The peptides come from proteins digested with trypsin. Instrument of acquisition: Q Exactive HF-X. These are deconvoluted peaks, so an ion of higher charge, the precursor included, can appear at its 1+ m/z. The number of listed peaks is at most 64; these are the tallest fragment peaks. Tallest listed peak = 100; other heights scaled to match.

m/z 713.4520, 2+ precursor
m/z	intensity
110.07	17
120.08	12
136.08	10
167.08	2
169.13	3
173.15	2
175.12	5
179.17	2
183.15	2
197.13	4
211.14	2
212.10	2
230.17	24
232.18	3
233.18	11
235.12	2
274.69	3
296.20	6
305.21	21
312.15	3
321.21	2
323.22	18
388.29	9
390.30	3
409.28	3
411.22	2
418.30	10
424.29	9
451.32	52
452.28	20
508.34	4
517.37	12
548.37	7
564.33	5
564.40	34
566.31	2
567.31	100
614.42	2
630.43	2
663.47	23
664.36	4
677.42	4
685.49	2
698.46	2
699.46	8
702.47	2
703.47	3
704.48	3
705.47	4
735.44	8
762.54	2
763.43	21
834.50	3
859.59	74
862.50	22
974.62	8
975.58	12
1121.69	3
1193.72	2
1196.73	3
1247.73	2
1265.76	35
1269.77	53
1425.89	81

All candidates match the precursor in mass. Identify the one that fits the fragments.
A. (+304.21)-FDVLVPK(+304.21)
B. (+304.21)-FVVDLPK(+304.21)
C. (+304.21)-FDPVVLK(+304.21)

Option: C; peptide: (+304.21)-FDPVVLK(+304.21).

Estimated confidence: 0.99
Assignments: y(1) 451.32; y(2) 564.40; y(3) 663.47; y(4) 762.54; y(5) 859.59; y(6) 974.62; b(1) 452.28; b(2) 567.31; b(3) 664.36; b(4) 763.43; b(5) 862.50; b(6) 975.58; a(1) 424.29; a(4) 735.44; a(5) 834.50; p 1425.89; internal-PV-CO 169.13; internal-PV 197.13; internal-PVV 296.20; internal-DPV 312.15; internal-PVVL 409.28; internal-DPVV 411.22; imm F 120.08; tag ion 305.21